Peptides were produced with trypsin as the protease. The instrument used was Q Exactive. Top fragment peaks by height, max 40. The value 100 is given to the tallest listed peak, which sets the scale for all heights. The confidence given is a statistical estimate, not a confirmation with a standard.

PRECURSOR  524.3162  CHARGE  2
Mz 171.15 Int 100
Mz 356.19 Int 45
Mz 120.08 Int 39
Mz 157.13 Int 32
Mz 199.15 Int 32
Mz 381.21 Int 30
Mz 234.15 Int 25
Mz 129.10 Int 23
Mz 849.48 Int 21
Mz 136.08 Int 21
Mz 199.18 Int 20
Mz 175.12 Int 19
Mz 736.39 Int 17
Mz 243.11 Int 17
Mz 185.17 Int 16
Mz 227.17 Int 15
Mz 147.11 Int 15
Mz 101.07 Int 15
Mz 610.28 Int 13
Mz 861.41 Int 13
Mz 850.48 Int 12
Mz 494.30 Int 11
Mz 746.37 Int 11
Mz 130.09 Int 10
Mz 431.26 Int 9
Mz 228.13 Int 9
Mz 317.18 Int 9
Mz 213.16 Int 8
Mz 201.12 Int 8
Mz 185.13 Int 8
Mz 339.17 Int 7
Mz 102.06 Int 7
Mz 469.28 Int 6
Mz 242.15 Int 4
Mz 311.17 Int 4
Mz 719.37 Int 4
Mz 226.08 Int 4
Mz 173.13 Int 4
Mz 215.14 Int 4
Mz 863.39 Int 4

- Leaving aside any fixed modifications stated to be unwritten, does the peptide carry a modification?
  None.

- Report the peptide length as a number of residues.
  The peptide is 9 residues long.

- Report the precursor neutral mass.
  1046.618 Da, from (m/z − 1.00728) × 2.

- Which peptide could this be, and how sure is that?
  VVLNQLFSK (confidence 99%)

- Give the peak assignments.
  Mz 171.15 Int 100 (a2)
Mz 356.19 Int 45 (int LNQ)
Mz 120.08 Int 39 (immonium F)
Mz 157.13 Int 32 (?)
Mz 199.15 Int 32 (b2)
Mz 381.21 Int 30 (y3)
Mz 234.15 Int 25 (y2)
Mz 129.10 Int 23 (y1-H2O)
Mz 849.48 Int 21 (y7)
Mz 136.08 Int 21 (?)
Mz 199.18 Int 20 (?)
Mz 175.12 Int 19 (?)
Mz 736.39 Int 17 (y6)
Mz 243.11 Int 17 (int NQ)
Mz 185.17 Int 16 (int VL-CO)
Mz 227.17 Int 15 (?)
Mz 147.11 Int 15 (y1)
Mz 101.07 Int 15 (immonium Q)
Mz 610.28 Int 13 (?)
Mz 861.41 Int 13 (?)
Mz 850.48 Int 12 (?)
Mz 494.30 Int 11 (y4)
Mz 746.37 Int 11 (?)
Mz 130.09 Int 10 (y1-NH3)
Mz 431.26 Int 9 (?)
Mz 228.13 Int 9 (int LN)
Mz 317.18 Int 9 (?)
Mz 213.16 Int 8 (int VL)
Mz 201.12 Int 8 (?)
Mz 185.13 Int 8 (?)
Mz 339.17 Int 7 (?)
Mz 102.06 Int 7 (?)
Mz 469.28 Int 6 (int LNQL)
Mz 242.15 Int 4 (int QL)
Mz 311.17 Int 4 (?)
Mz 719.37 Int 4 (y6-NH3)
Mz 226.08 Int 4 (?)
Mz 173.13 Int 4 (?)
Mz 215.14 Int 4 (?)
Mz 863.39 Int 4 (?)

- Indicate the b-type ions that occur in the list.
  b2.

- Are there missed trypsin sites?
  No site was missed.